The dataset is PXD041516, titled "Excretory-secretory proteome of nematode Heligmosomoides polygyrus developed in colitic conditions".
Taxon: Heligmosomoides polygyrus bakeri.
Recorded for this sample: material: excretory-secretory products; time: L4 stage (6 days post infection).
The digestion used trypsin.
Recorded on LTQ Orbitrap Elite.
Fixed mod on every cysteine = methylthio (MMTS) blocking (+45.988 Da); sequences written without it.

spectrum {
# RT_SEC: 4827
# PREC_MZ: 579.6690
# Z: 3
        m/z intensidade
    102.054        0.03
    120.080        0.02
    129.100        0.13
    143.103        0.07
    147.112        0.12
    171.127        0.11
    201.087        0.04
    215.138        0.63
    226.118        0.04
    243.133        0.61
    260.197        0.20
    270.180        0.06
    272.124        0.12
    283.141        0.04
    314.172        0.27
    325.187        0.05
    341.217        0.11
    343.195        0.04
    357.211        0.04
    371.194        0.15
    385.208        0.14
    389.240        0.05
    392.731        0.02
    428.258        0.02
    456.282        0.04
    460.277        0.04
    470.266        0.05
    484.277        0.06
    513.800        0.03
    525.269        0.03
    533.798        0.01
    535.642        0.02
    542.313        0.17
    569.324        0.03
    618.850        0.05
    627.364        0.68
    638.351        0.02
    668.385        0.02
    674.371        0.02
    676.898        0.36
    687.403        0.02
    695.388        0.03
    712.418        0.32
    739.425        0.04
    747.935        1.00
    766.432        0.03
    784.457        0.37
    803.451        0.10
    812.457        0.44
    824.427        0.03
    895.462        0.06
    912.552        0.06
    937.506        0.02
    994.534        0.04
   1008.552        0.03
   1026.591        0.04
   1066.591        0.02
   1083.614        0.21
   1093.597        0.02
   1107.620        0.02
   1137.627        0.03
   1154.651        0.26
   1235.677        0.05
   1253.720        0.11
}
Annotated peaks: y1 +K = 147.112, y2 +L = 260.197, y3 +E = 389.240, y4 +A = 460.277, y6 +NL = 687.403, y7 +P = 784.457, y7++ = 392.731, y8 +K = 912.552, y9 +N = 1026.591, y9++ = 513.800, y10 +G = 1083.614, y10++ = 542.313, y11 +A = 1154.651, y12 +V = 1253.720, y12++ = 627.364, y13++ +V = 676.898, y14++ +A = 712.418, y15++ +A = 747.935, y16++ +Q(deam) = 812.457, b2 +IQ(deam) = 243.133, b3 +A = 314.172, b4 +A = 385.208, b5 +V = 484.277, y10-NH3 = 1066.591, y10-NH3++ = 533.798, y11-NH3 = 1137.627, y12-NH3++ = 618.850, y13-NH3++ = 668.385, y15-NH3++ = 739.425, y16-H2O++ = 803.451, a2 = 215.138, a4 = 357.211, a5 = 456.282, Q(deam)A internal = 201.087, AVV internal = 270.180, Q(deam)AA internal = 272.124, PNL internal = 325.187, AAVV internal = 341.217, Q(deam)AAV internal = 371.194, PNLAE internal = 525.269, PNLAEL internal = 638.351, imm(E) = 102.054
Sequence: IQ(deam)AAVVAGNKPNLAELK (99%)
Chemical formula: C77H133N21O24 | Calculated monoisotopic mass: 1735.9832 Da | Explained intensity: 88% | Bond coverage: 15 of 16 | From protein: Fatty-acid and retinol-binding protein 1 (HPBE_LOCUS23575, A0A183GLK6) | Species: Heligmosomoides polygyrus | Residues whose order the peaks leave open: N12-L13